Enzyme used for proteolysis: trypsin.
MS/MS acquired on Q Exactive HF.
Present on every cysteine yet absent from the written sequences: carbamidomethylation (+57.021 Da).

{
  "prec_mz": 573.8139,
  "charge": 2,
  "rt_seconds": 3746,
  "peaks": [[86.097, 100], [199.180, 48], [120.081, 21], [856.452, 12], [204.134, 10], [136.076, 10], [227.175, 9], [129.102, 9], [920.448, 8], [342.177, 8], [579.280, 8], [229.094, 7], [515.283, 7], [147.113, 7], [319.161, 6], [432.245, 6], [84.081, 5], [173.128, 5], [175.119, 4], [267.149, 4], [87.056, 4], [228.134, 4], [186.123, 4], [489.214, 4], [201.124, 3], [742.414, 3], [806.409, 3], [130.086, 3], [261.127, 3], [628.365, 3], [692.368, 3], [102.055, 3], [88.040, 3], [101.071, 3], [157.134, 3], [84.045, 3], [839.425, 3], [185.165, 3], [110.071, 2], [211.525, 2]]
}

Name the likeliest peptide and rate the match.
LINNIM[Oxidation]LDGK - 0.85 or LINNIM[Oxidation]IDGK - 0.15
Leucine and isoleucine cannot be told apart here.

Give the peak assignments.
Imm-K-NH3 at 84.081, Imm-L/I at 86.097, Imm-N at 87.056, Imm-D at 88.040, y1-H2O at 129.102, y1-NH3 at 130.086, y1 at 147.113, y2-H2O at 186.123, a2 at 199.180, y2 at 204.134, b2 at 227.175, internal-IN at 228.134, internal-NN at 229.094, internal-IM[Oxidation] at 261.127, y3 at 319.161, internal-INN at 342.177, y4 at 432.245, internal-NNIM[Oxidation] at 489.214, y5-CH4SO at 515.283, y5 at 579.280, y6-CH4SO at 628.365, y6 at 692.368, y7-CH4SO at 742.414, y7 at 806.409, y8-CH4SO at 856.452, y8 at 920.448

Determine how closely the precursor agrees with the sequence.
The m/z should be 573.8130 in theory, so the error is +1.6 ppm.

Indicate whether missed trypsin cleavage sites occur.
Zero.

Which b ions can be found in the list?
b2.

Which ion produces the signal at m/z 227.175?
It is b2 at m/z 227.175: the first 2 residues (LI), charge 1+.